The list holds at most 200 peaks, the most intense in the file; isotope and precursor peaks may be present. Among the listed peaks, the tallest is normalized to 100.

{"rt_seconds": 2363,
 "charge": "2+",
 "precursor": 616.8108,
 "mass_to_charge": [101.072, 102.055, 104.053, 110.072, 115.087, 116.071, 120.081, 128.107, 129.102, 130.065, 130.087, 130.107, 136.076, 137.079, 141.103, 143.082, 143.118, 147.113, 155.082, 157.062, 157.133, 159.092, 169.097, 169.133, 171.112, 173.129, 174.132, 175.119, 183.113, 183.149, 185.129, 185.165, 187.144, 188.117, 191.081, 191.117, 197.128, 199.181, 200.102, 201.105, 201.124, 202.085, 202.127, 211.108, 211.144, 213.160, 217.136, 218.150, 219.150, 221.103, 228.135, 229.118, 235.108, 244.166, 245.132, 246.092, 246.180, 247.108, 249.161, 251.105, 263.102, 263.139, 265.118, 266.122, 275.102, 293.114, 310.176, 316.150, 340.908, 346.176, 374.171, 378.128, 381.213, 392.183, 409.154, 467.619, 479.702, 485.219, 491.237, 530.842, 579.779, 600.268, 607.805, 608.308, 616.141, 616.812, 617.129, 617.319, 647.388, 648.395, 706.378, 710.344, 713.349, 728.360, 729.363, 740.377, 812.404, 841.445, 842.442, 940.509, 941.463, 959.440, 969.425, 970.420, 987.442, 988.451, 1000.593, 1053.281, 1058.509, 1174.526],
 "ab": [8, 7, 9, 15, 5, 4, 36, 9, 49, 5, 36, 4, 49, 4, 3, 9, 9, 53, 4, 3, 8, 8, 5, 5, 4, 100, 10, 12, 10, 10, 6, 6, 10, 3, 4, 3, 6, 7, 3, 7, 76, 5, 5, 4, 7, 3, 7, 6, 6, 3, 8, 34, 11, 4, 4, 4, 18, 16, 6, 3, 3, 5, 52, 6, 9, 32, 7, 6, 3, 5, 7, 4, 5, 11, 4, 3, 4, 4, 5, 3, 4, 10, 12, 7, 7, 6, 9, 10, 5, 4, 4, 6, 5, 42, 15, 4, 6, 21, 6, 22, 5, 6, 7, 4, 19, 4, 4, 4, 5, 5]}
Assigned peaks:
147.113: y1
246.180: y2
728.360: y6
841.445: y7
940.509: y8
293.114: b2
392.183: b3
987.442: b8
129.102: y1-H2O
130.087: y1-NH3
710.344: y6-H2O
275.102: b2-H2O
374.171: b3-H2O
969.425: b8-H2O
102.055: a1
265.118: a2
607.805: precursor-H2O++
616.812: precursor++
120.081: imm F
136.076: imm Y
130.107: y1-H2O isotope
137.079: imm Y isotope
266.122: a2 isotope
608.308: precursor-H2O++ isotope
729.363: y6 isotope
842.442: y7 isotope
970.420: b8-H2O isotope
988.451: b8 isotope
First choice: EYVLPSFEVK plus a sodium ion in place of a proton (+21.982 Da), site not determined
Est. probability: 0.90
Other possibilities: none in contention
Observed mass: 1231.607 Da

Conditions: The sample was obtained from Salmo salar. The sample: material: blood serum. enzyme=trypsin. The instrument was Q Exactive, and the fragmentation method was HCD.